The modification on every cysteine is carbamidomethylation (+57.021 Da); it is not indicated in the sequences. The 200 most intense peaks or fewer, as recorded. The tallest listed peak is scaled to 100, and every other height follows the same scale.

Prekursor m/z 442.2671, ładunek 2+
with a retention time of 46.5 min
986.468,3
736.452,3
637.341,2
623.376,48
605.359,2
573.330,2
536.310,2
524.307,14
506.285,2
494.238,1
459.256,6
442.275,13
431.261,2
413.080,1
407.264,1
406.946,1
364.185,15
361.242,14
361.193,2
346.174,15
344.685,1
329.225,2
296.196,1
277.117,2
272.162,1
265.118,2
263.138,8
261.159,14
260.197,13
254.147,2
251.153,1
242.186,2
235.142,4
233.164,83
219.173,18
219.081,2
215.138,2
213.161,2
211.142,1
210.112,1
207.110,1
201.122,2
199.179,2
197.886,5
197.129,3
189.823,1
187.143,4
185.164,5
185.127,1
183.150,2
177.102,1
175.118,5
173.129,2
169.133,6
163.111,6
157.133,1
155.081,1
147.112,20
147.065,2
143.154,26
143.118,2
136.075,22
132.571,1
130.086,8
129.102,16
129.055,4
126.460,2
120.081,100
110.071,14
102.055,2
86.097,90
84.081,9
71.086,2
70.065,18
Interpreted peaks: 147.112 y1 | 260.197 y2 | 361.242 y3 | 524.307 y4 | 623.376 y5 | 736.452 y6 | 261.159 b2 | 129.102 y1-H2O | 130.086 y1-NH3 | 242.186 y2-H2O | 254.147 y4-NH3++ | 605.359 y5-H2O | 233.164 a2 | 185.164 int IV-CO | 187.143 int TI-CO | 197.129 int TI-H2O | 213.161 int IV | 215.138 int TI | 235.142 int VY-CO | 263.138 int VY | 265.118 int YT | 346.174 int VYT-H2O | 364.185 int VYT | 84.081 Imm-K-NH3 | 86.097 Imm-L/I | 120.081 Imm-F | 136.075 Imm-Y
Possible identities: {"FIVYTIK": 0.99}
Modifications: none; Formula: C45H70N8O10; Theoretical neutral mass: 882.5215 Da; Error: -2.1 ppm; Intensity explained: 74%; Cleavages seen: 6 of 6; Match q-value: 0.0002; Protein match: PX domain-containing protein (SMACR_00076, A0A8S8ZIT5); Position in protein: 128-134; Species: Sordaria macrospora; Measured neutral mass: 882.520 Da; Order not shown by the fragments: none

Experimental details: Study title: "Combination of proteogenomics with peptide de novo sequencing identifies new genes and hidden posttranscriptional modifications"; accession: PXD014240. Organism: Sordaria macrospora. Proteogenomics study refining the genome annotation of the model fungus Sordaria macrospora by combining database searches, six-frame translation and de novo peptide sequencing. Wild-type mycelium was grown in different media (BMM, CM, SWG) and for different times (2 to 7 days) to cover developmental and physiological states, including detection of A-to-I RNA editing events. Proteolytic enzyme: trypsin.